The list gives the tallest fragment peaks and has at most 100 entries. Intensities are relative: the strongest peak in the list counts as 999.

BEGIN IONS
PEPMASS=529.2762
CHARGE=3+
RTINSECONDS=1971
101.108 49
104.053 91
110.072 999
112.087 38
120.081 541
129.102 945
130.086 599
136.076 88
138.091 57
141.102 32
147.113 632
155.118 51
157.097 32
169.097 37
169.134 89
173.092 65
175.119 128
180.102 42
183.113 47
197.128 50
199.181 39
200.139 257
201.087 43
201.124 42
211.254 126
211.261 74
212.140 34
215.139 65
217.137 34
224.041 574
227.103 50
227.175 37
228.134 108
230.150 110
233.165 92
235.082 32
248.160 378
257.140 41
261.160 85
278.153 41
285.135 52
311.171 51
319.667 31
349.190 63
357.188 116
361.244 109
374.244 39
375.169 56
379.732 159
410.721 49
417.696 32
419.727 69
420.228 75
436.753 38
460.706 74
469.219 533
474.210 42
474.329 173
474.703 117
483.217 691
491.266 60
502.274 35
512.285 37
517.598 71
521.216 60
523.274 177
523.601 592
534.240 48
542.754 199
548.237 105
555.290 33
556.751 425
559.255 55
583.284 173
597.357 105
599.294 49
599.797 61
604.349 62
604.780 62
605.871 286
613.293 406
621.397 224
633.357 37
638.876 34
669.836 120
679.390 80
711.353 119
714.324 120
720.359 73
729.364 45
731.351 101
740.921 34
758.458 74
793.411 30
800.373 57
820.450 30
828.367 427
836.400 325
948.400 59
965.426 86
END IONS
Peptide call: AERPEMNHFLLTK (confident)
Elemental formula: C70H112N20O20S; Bonds covered: 10 of 12; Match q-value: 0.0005; Taxon: Bacillus subtilis; Precursor neutral mass: 1584.807 Da; Order not shown by the fragments: A1-E2, P4-E5
Ion assignments:
101.108	K immonium
104.053	M immonium
110.072	H immonium
112.087	R-NH3 immonium
120.081	F immonium
129.102	y1-H2O
130.086	y1-NH3
147.113	y1
173.092	a2
197.128	LT-H2O internal
199.181	LL-CO internal
201.087	b2
215.139	LT internal
227.103	PE internal
227.175	LL internal
230.150	y2-H2O
233.165	FL-CO internal
248.160	y2
257.140	HF-CO internal
261.160	FL internal
285.135	HF internal
357.188	b3
361.244	y3
374.244	FLL internal
379.732	y6^2
436.753	y7^2
474.210	b8-H2O^2
474.329	y4
474.703	b8-NH3^2
483.217	b8^2
502.274	y8^2
523.274	precursor-H2O^3
523.601	precursor-NH3^3
548.237	b9-NH3^2
555.290	a5
556.751	b9^2
583.284	b5
604.780	b10-NH3^2
613.293	b10^2
621.397	y5
669.836	b11^2
711.353	b12-H2O^2
714.324	b6
720.359	b12^2
758.458	y6
793.411	precursor^2
800.373	a7
828.367	b7
948.400	b8-NH3
965.426	b8

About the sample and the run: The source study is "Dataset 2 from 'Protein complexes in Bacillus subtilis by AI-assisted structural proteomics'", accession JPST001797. The sample was taken from Bacillus subtilis subsp. subtilis str. 168. Whole-cell crosslinking mass spectrometry maps protein-protein interactions in Bacillus subtilis. Cells were crosslinked in suspension with the cleavable crosslinker DSSO, lysed, and this dataset covers the cell debris (insoluble) proteome, digested, enriched and fractionated by strong cation exchange and peptide size exclusion chromatography. Interactions were used to validate AlphaFold-Multimer structural models. Sample details: strain: 168; material: cell debris (insoluble fraction); treatment: in-cell crosslinking with DSSO; fraction: SCX 14. Protein cleavage by trypsin. Analysis was carried out on Q Exactive HF.